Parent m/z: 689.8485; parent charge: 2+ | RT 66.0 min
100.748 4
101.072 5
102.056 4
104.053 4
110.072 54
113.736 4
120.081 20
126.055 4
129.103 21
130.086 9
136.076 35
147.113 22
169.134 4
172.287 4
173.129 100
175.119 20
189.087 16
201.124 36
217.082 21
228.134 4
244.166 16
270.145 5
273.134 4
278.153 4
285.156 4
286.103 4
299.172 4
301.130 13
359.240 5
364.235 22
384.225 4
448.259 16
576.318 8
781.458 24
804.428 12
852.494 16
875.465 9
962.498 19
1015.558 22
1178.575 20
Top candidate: SLSESADLQGLMK (0.99)
Monoisotopic mass: 1377.6810 Da
Bonds covered: 8 of 12
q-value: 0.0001
Observed mass: 1377.682 Da
Residues the ladder does not order: S1-L2, S3-E4, D7-L8, G10-L11
Fragment ions:
Q immonium 101.072
E immonium 102.056
M immonium 104.053
y1-H2O 129.103
y1-NH3 130.086
y1 147.113
a2 173.129
int(SE-CO) 189.087
b2 201.124
int(SE) 217.082
b3-H2O 270.145
y2 278.153
int(LQG) 299.172
y4 448.259
y5 576.318
y7 804.428
y8 875.465
y9 962.498
y11 1178.575
Probable co-eluting peptide: ILHYAPPLDLAR/2 at m/z 689.90, with y1 175.119, y3 359.240, b3 364.235, y7 781.458, y8 852.494, y9 1015.558

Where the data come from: Digested with trypsin. Note that the instrument was Q Exactive.